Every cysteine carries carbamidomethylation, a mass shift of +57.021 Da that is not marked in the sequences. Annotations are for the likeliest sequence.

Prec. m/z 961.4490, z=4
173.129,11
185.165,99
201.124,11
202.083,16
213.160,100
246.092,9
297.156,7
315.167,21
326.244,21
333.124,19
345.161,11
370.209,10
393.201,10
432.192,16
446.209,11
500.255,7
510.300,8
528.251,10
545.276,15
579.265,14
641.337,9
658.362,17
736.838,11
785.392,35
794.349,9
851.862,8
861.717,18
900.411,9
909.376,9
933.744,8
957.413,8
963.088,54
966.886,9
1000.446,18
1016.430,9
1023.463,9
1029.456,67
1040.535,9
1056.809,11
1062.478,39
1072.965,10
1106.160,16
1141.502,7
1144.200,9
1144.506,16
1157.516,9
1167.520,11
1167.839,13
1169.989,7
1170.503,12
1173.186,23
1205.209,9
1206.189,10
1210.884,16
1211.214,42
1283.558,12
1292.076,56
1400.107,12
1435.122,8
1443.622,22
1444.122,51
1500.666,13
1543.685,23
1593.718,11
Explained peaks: 173.129 is internal-LS-CO; 185.165 is a2; 201.124 is internal-LS; 202.083 is internal-SN; 213.160 is b2; 246.092 is internal-NM; 297.156 is internal-LSN-H2O; 315.167 is internal-LSN; 326.244 is b3; 333.124 is internal-SNM; 345.161 is internal-NMV; 393.201 is y6²⁺; 432.192 is internal-SNMV; 446.209 is internal-LSNM; 510.300 is b5-NH3; 579.265 is y9²⁺; 641.337 is b6-NH3; 658.362 is b6; 736.838 is y12²⁺; 785.392 is y6; 794.349 is y13²⁺; 851.862 is y14²⁺; 861.717 is y22³⁺; 900.411 is y7; 909.376 is y15²⁺; 933.744 is y24³⁺; 966.886 is y16²⁺; 1000.446 is y26³⁺; 1016.430 is y17²⁺; 1029.456 is y8; 1062.478 is y28³⁺; 1072.965 is y18²⁺; 1106.160 is y29³⁺; 1141.502 is y19²⁺; 1157.516 is y9; 1173.186 is y31³⁺; 1210.884 is y32³⁺; 1211.214 is y32³⁺ isotope; 1283.558 is y22-NH3²⁺; 1292.076 is y22²⁺; 1400.107 is y24²⁺; 1435.122 is y25-NH3²⁺; 1443.622 is y25²⁺; 1444.122 is y25²⁺ isotope; 1543.685 is y27²⁺
First choice: VILSNMVSISSEPFGHLVDDDDISDQEDHRSEEK
Estimated confidence: very strong, 99%
Other contenders: none close
Error: +2.1 ppm
Explained intensity: 80%
Protein match: EARP and GARP complex-interacting protein 1 (EIPR1, Q53HC9)
Residues: 297-330
Species: Homo sapiens
Precursor neutral mass: 3841.767 Da

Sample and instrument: The analysed material came from Homo sapiens. Proteins were proteolysed with trypsin. For these spectra the fragmentation method was HCD.